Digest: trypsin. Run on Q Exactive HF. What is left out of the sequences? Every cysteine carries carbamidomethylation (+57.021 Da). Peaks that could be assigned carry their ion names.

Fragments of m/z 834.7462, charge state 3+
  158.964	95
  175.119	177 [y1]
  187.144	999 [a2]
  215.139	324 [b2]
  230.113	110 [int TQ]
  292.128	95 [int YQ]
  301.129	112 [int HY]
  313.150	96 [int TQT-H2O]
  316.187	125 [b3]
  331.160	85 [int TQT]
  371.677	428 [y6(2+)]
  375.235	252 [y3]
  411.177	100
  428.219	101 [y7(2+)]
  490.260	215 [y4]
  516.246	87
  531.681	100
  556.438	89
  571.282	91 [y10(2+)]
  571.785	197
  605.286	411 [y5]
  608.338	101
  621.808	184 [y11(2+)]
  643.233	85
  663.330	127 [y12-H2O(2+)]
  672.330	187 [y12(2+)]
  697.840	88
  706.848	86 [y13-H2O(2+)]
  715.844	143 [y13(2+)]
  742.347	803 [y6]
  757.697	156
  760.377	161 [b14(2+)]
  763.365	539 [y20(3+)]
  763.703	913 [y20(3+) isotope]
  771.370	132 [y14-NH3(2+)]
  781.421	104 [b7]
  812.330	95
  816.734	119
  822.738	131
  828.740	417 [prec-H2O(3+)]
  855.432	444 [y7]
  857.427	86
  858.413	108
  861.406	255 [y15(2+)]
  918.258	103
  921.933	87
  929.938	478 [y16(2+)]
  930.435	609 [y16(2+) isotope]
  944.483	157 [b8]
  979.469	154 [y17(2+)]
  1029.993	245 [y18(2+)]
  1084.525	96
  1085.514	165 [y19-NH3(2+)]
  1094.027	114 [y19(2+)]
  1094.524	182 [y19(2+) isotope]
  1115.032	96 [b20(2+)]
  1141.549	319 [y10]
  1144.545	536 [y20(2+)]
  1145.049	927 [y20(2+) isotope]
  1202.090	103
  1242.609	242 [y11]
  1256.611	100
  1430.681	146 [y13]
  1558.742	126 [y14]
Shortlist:
#1 TITQTVHYQSTTGTQLHDDTVR	high, 99%
Modified residues: none; Calculated mass: 2501.2146 Da; Intensity explained: 86%; Bonds covered: 19 of 21; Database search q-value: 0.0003